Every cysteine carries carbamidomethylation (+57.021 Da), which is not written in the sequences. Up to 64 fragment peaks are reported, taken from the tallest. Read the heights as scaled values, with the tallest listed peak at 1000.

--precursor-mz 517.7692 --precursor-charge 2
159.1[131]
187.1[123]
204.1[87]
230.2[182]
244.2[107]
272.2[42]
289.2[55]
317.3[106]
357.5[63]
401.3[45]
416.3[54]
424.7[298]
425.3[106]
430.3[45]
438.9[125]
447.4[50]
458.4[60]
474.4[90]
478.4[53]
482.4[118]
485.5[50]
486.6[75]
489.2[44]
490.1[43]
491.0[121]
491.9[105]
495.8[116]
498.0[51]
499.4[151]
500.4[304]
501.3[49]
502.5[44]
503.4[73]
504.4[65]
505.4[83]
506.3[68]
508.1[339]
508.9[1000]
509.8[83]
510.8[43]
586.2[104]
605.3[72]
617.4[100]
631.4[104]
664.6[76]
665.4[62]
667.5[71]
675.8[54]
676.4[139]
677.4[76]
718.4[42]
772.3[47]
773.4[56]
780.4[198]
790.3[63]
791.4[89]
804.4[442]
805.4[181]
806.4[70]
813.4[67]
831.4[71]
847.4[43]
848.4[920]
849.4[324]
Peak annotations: 204.1 [y2] | 317.3 [y3] | 416.3 [y4] | 503.4 [y5] | 631.4 [y6] | 791.4 [y7] | 848.4 [y8] | 424.7 [y8(2+)] | 474.4 [y9(2+)] | 187.1 [b2] | 244.2 [b3] | 718.4 [b7] | 773.4 [y7-18] | 813.4 [b8-18] | 159.1 [a2] | 508.9 [precursor-18(2+)] | 849.4 [y8 13C]
Call: SVGCQSVLGK, probability 99%
Chemical formula: C42H75N13O15S
Theoretical neutral mass: 1033.5226 Da
Precursor mass error: +1.2 ppm
Explained intensity: 44%
Backbone bonds with an ion: 8 of 9
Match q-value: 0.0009
Observed mass: 1033.524 Da

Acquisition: The sample was obtained from Magallana gigas. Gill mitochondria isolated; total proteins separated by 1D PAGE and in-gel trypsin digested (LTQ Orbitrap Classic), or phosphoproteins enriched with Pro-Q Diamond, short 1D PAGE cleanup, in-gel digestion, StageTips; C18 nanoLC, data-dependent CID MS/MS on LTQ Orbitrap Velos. Sample conditions: material: gill mitochondria; extract: phosphoprotein-enriched mitochondrial proteins. The digestion used trypsin. Fragments were measured at unit resolution, so match them within 0.5 m/z.